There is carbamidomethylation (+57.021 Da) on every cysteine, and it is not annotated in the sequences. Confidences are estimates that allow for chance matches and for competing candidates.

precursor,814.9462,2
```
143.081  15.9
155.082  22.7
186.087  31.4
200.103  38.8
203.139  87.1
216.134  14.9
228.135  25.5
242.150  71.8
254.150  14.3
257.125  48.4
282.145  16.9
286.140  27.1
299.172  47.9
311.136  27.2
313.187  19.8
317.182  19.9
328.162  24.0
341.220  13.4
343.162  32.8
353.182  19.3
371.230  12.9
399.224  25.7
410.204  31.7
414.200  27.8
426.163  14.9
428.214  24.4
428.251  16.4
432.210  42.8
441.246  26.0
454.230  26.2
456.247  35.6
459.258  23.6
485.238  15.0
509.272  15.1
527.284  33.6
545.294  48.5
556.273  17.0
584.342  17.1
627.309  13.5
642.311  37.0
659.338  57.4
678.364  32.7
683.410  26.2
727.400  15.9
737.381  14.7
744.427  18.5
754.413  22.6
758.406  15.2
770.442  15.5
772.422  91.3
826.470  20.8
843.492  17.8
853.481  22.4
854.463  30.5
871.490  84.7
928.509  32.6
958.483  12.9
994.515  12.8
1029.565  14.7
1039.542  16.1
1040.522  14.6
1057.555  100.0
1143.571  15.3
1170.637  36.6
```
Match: TSKDLNLVGELQGAAL - secure
Monoisotopic mass: 1627.8781 Da | Precursor error: -0.2 ppm | Bonds covered: 11 of 15 | Source protein: C-type LECtin (clec-63, O45444) | Residues whose order the peaks leave open: T1-K3, Q12-G13, A15-L16
Matched peaks: 1057.56 [b10]; 772.42 [b7]; 203.14 [y2]; 871.49 [b8]; 242.15 [int. LQ]; 659.34 [b6]; 545.29 [b5]; 257.13 [int. QGA]; 299.17 [b3-H2O]; 432.21 [b4]; 200.10 [int. GAA]; 642.31 [b6-NH3]; 1170.64 [b11]; 456.25 [b9-NH3++]; 527.28 [b5-H2O]; 343.16 [int. DLN]; 678.36 [b13++]; 928.51 [b9]; 186.09 [int. QG]; 854.46 [b8-NH3]; 414.20 [b4-H2O]; 286.14 [int. VGE]; 399.22 [int. LVGE]; 228.14 [int. LN]; 428.21 [int. GELQ]; 328.16 [int. QGAA]; 459.26 [y5]; 754.41 [b7-H2O]; 853.48 [b8-H2O]; 317.18 [b3]; 313.19 [y4-H2O]; 744.43 [a7]; 843.49 [a8]; 1039.54 [b10-H2O]; 143.08 [int. AA]; 758.41 [y8]; 216.13 [int. SK]; 1029.57 [a10]; 1040.52 [b10-NH3]; 341.22 [int. LNL]

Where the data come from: Source species: Caenorhabditis elegans. Conditions of this sample: strain: syp-4::ha(ie29); gfp::cosa-1(meIs8); genotype: HA-tagged SYP-4, GFP-tagged COSA-1; material: meiotic nuclei from germline; time: young adult (48 hours after L1); medium: peptone-enriched nematode growth medium with E. coli OP50; treatment: bait: anti-HA antibody (SYP-4::HA); extract: anti-HA immunoprecipitation, in-gel digestion. Protease for the digest: chymotrypsin.